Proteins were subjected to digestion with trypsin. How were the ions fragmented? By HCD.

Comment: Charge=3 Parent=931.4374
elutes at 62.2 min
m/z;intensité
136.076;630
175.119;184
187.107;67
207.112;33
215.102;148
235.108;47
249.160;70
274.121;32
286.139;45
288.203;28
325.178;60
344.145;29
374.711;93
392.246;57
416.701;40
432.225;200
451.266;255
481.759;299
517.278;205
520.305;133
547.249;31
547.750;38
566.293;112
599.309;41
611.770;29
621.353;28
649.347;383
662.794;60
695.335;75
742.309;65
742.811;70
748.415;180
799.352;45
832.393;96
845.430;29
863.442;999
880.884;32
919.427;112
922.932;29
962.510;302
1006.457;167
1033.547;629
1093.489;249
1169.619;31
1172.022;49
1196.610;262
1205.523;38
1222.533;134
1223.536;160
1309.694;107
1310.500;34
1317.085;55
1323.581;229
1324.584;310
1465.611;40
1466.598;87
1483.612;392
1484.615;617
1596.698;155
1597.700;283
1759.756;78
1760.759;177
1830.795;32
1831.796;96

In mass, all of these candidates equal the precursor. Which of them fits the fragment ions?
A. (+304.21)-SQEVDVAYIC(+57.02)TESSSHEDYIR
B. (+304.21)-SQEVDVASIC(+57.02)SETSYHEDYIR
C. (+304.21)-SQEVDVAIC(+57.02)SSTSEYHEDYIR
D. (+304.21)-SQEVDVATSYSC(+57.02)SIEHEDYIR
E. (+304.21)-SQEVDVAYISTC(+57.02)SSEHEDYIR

Option A. A count of matched b and y ions gives 28 for A, 16 for B, 16 for C, 16 for D and 21 for E.

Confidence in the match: 99%
Peak labels: 863.442: b5; 136.076: immonium Y; 1033.547: b7; 1484.615: y12 13C; 1483.612: y12; 649.347: b3; 1324.584: y11 13C; 962.510: b6; 1597.700: y13 13C; 1196.610: b8; 451.266: y3; 1093.489: y9; 1323.581: y11; 175.119: y1; 748.415: b4; 1006.457: y8; 1223.536: y10 13C; 1596.698: y13; 215.102: VD internal; 1222.533: y10; 520.305: b2; 566.293: y4; 919.427: y7; 1309.694: b9; 832.393: y6; 1759.756: y14; 695.335: y5; 742.811: y12++ 13C; 187.107: VD-CO internal; 742.309: y12++; 392.246: b1; 235.108: AY internal; 286.139: DVA internal; 416.701: y6++; 1465.611: y12-H2O; 547.750: y9++ 13C; 207.112: AY-CO internal; 274.121: IC(+57.02) internal; 1830.795: y15; 547.249: y9++; 344.145: EVD internal; 845.430: b5-H2O; 611.770: y10++; 621.353: a3; 288.203: y2